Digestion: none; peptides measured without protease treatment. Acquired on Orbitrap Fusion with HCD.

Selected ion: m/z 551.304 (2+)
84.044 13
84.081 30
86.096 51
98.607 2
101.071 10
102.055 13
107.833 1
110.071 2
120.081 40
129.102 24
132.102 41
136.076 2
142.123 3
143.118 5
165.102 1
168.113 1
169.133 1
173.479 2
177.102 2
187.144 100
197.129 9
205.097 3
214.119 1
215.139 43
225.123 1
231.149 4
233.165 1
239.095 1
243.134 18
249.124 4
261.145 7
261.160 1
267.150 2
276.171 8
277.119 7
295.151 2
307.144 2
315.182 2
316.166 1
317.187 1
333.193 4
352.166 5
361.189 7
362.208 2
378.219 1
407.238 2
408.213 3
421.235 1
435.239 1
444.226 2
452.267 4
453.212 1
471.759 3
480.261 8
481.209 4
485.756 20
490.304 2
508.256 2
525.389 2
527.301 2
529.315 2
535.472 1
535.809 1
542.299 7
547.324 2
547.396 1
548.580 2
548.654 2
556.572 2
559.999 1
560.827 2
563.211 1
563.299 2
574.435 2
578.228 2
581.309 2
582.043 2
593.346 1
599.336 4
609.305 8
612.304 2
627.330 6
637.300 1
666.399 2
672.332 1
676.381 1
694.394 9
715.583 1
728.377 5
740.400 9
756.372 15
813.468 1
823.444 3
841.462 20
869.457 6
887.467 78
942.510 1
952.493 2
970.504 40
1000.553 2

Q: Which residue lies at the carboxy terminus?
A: Leucine or isoleucine, L/I.

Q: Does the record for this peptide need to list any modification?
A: No reportable modification.

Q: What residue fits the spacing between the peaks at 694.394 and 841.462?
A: The gap is 147.068, which matches phenylalanine (F), residue mass 147.068.

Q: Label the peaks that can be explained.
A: y(1) +L at 132.102, y(2) +E at 261.145, y(3) +F at 408.213, y(5) +GF at 612.304, y(6) +K at 740.400, y(7) +F at 887.467, y(8) +L at 1000.553, b(2) +TL at 215.139, b(3) +F at 362.208, b(4) +K at 490.304, b(5) +G at 547.324, b(6) +F at 694.394, b(7) +F at 841.462, b(7)(2+) at 421.235, b(8) +E at 970.504, b(8)(2+) at 485.756, y(2)-18 at 243.134, y(7)-18 at 869.457, b(2)-18 at 197.129, b(5)-18 at 529.315, b(6)-18 at 676.381, b(7)-18 at 823.444, b(8)-18 at 952.493, a(2) at 187.144, a(6) at 666.399, a(7) at 813.468, a(8) at 942.510, p-18(2+) at 542.299, internal GF-28 at 177.102, internal GF at 205.097, internal LF-28 at 233.165, internal FE-28 at 249.124, internal LF at 261.160, internal FK at 276.171, internal FE at 277.119, internal FKG at 333.193, internal GFF at 352.166, internal FKGF at 480.261, internal GFFE at 481.209, E-18 immonium at 84.044, K-17 immonium at 84.081, L/I immonium at 86.096, E immonium at 102.055, F immonium at 120.081

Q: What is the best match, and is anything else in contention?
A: TLFKGFFEL 99%

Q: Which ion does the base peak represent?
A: The peak at m/z 187.144 belongs to a(2), i.e. the first 2 residues (TL), charge 1+, minus CO.

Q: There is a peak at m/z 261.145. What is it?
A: mz=261.145; ion=y(2); description=the last 2 residues (EL), charge 1+

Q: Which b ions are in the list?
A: b2, b3, b4, b5, b6, b7 and b8.

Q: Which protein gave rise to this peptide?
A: Aspartyl aminopeptidase (DNPEP, Q9ULA0), residues 466 to 474.